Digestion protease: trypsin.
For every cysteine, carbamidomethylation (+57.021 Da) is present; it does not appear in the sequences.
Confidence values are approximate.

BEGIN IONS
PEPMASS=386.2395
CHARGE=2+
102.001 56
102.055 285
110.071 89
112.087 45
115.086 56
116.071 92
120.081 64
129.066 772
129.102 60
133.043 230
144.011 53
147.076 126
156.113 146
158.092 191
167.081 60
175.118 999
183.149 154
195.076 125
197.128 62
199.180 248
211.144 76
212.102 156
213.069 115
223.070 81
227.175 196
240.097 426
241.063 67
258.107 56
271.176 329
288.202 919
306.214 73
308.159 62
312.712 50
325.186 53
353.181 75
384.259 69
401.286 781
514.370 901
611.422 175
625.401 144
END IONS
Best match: EGAIILR
Assignment confidence: very weak
Not ruled out: EGAIIIR, very weak; EGALILR, very weak
Leucine and isoleucine cannot be told apart here.
Fragment assignments for the leading candidate: 102.055 (a1), 112.087 (Imm-R-NH3), 129.066 (internal GA), 158.092 (y1-NH3), 175.118 (y1), 199.180 (internal II-CO), 227.175 (internal II), 240.097 (b3-H2O), 258.107 (b3), 271.176 (y2-NH3), 288.202 (y2), 353.181 (b4-H2O), 384.259 (y3-NH3), 401.286 (y3), 514.370 (y4), 625.401 (y6-NH3)